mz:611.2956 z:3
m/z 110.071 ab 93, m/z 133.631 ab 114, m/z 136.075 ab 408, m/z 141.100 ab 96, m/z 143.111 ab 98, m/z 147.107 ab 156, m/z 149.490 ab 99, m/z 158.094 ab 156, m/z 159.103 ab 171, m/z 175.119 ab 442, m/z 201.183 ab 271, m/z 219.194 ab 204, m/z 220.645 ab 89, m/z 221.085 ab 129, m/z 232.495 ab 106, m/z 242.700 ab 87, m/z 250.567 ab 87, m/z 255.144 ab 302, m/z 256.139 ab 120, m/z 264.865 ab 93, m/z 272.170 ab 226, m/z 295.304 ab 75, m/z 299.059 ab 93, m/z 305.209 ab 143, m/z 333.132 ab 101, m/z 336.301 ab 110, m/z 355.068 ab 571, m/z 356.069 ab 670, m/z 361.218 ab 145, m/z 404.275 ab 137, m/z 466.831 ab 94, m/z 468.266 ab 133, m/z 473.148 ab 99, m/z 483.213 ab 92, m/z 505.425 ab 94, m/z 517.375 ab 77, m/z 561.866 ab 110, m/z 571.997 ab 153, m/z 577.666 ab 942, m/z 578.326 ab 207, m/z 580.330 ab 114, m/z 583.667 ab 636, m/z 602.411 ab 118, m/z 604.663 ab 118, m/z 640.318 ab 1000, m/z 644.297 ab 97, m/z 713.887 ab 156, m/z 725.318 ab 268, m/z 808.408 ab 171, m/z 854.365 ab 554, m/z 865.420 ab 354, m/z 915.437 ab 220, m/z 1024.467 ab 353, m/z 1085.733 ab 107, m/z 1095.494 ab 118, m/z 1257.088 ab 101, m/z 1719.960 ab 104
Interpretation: [+304.2054]-YGDPAGLEDYQGSR
Certainty: very strong
PTMs: an iTRAQ 8-plex tag on the N-terminus; Calculated monoisotopic mass: 1830.8691 Da; Share of listed intensity explained: 34%; Bonds covered: 8 of 13; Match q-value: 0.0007; Protein's organism: Phaeodactylum tricornutum; Residues the ladder does not order: G2-D3, D9-S13
Peak labels: 175.119 (y_1), 725.318 (y_6), 854.365 (y_7), 1024.467 (y_9), 1095.494 (y_10), 468.266 (b_1), 640.318 (b_3), 808.408 (b_5), 865.420 (b_6), 158.094 (y_1-NH3), 136.075 (immonium Y), 305.209 (whole tag)

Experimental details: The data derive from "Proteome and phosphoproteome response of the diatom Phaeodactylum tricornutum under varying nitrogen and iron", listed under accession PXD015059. The specimen is from Phaeodactylum tricornutum. Sample details: material: cells. enzyme=trypsin. Spectra were acquired on LTQ Orbitrap Velos.